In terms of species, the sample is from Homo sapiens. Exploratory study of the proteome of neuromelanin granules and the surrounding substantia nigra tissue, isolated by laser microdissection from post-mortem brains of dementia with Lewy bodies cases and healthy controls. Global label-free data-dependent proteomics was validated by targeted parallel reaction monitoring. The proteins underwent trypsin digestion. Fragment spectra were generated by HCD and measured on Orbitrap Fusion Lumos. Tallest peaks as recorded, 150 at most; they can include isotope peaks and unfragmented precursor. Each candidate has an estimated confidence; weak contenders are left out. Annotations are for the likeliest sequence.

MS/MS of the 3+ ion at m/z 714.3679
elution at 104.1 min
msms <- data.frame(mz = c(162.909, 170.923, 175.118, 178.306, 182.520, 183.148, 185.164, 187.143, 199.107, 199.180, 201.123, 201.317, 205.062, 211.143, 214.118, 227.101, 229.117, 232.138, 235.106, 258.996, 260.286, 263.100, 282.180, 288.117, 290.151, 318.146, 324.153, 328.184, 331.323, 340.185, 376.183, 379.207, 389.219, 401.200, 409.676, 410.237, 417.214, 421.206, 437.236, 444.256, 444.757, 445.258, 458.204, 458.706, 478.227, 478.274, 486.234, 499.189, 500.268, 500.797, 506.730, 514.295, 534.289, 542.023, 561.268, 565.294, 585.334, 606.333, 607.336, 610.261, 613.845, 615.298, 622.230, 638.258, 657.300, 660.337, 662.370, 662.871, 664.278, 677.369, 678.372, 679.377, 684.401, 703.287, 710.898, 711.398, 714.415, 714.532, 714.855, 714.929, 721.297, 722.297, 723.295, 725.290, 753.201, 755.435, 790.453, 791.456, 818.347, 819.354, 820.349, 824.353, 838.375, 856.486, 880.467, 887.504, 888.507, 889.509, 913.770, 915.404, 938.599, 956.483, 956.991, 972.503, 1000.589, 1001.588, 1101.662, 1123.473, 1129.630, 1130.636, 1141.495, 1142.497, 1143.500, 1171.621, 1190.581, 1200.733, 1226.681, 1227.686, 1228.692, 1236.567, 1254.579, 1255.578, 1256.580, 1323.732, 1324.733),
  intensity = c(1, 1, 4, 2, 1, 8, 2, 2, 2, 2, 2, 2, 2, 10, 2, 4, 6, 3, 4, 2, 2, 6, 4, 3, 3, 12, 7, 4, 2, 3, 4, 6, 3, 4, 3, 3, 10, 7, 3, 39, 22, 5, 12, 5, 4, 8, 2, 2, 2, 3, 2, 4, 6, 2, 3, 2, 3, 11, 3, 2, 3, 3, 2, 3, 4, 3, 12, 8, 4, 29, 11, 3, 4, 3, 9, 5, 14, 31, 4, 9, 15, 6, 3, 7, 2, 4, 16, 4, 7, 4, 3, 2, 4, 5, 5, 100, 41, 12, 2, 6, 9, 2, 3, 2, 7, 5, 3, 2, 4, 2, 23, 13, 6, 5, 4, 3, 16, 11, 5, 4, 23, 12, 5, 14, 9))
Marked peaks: 175.118: y1; 232.138: y2; 379.207: y3; 478.274: y4; 606.333: y5; 677.369: y6; 790.453: y7; 887.504: y8; 444.256: y8^2+; 1000.589: y9; 500.797: y9^2+; 1129.630: y10; 1226.681: y11; 613.845: y11^2+; 1323.732: y12; 662.370: y12^2+; 710.898: y13^2+; 205.062: b2; 318.146: b3; 417.214: b4; 664.278: b6; 721.297: b7; 818.347: b8; 915.404: b9; 1141.495: b11; 1254.579: b12; 660.337: y6-NH3; 486.234: b5-H2O; 657.300: b7-CH4SO; 703.287: b7-H2O; 1190.581: b12-CH4SO; 1236.567: b12-H2O; 290.151: a3; 389.219: a4; 183.148: int(LP-CO); 199.107: int(PE-CO); 211.143: int(LP); 227.101: int(PE); 282.180: int(PLA); 324.153: int(PPE); 340.185: int(PEL); 410.237: int(PLAQ); 421.206: int(PPPE); 437.236: int(PPEL); 534.289: int(PPPEL); 444.757: y8^2+ M+1; 445.258: y8^2+ M+2; 607.336: y5 M+1; 662.871: y12^2+ M+1; 678.372: y6 M+1; 679.377: y6 M+2; 711.398: y13^2+ M+1; 722.297: b7 M+1; 723.295: b7 M+2; 791.456: y7 M+1; 819.354: b8 M+1; 888.507: y8 M+1; 889.509: y8 M+2; 1001.588: y9 M+1; 1130.636: y10 M+1; 1142.497: b11 M+1; 1143.500: b11 M+2; 1227.686: y11 M+1; 1228.692: y11 M+2; 1255.578: b12 M+1; 1256.580: b12 M+2; 1324.733: y12 M+1
Best match: M(ox)GLVSC(cam)GPPPELPLAQVFGR [firm]
PTMs: oxidation on M1 and carbamidomethylation on C6
Formula: C95H153N25O27S2
Theoretical neutral mass: 2140.0809 Da
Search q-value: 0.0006
Species: Homo sapiens
Measured neutral mass: 2140.082 Da